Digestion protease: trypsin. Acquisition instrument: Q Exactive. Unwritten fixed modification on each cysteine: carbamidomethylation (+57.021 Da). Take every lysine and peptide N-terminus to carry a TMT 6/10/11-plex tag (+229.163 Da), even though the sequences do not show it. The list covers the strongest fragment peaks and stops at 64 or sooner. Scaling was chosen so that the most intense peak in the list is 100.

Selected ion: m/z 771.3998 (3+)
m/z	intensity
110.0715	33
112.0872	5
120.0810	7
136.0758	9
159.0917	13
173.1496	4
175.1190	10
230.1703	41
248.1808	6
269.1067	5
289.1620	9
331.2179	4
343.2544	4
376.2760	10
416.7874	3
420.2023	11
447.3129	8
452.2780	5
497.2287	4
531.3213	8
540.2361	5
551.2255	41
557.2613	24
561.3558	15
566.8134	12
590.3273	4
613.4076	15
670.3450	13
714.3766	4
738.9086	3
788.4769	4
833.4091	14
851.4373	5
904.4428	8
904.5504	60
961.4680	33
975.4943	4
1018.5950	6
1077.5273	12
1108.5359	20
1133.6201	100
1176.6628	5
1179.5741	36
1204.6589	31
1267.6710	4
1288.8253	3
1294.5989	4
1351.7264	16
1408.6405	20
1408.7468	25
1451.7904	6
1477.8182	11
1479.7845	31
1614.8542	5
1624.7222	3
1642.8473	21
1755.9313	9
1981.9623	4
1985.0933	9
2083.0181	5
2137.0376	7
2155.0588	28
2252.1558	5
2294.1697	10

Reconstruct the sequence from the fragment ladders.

The neutral mass calculated from the precursor m/z 771.3998 and charge 3+ is 2311.178 Da.

Stepping through the y ions from the C-terminus, beginning from water plus a proton (19.018):
y1 175.1190: +156.1012 = R
y 289.1620: +114.0430 = a mass that would fit N, or G + G
y 420.2023: +131.0403 = M
y 557.2613: +137.0590 = H
y 670.3450: +113.0837 = L/I
y 833.4091: +163.0641 = Y
y 904.4428: +71.0337 = A
y 961.4680: +57.0252 = G
y 1108.5359: +147.0679 = F
y 1179.5741: +71.0382 = A
y 1294.5989: +115.0248 = D
y 1408.6405: +114.0416 = N
y 1624.7222: +216.0817 = a gap that fits D + T, or E + S (order open)
y 1981.9623: +357.2401 = K(+229.16)
Beyond the last y ion, up to the whole peptide (MH+): 330.22 = T with the terminal +229.16

b series read N-terminus first; origin at a proton (1.007):
b1 331.2179: +330.2106 = T with the terminal +229.16
b 904.5504: +573.3325 = an open gap
b 1018.5950: +114.0446 = N
b 1133.6201: +115.0251 = D
b 1204.6589: +71.0388 = A
b 1351.7264: +147.0675 = F
b 1408.7468: +57.0204 = G
b 1479.7845: +71.0377 = A
b 1642.8473: +163.0628 = Y
b 1755.9313: +113.0840 = L/I

Partial sequence: TK[216.0817 Da]NDAFGAYLHM[114.0430 Da]R. L stands for leucine or isoleucine, which have the same mass.

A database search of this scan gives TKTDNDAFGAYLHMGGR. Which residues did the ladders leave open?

The gap of 216.0817 is TD, calculated 216.075.
The gap of 114.0430 is GG, calculated 114.043.
Its calculated mass is 2311.178 Da, and the precursor gives 2311.178.

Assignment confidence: 0.99
Peak assignments: 110.0715 [imm. H], 112.0872 [imm. R-NH3], 120.0810 [imm. F], 136.0758 [imm. Y], 175.1190 [y1], 230.1703 [tag ion], 269.1067 [internal HM], 289.1620 [y3], 331.2179 [b1], 420.2023 [y4], 540.2361 [y5-NH3], 557.2613 [y5], 670.3450 [y6], 833.4091 [y7], 904.4428 [y8], 904.5504 [b4], 961.4680 [y9], 1018.5950 [b5], 1108.5359 [y10], 1133.6201 [b6], 1176.6628 [a7], 1179.5741 [y11], 1204.6589 [b7], 1294.5989 [y12], 1351.7264 [b8], 1408.6405 [y13], 1408.7468 [b9], 1451.7904 [a10], 1479.7845 [b10], 1614.8542 [a11], 1624.7222 [y15], 1642.8473 [b11], 1755.9313 [b12], 1981.9623 [y16]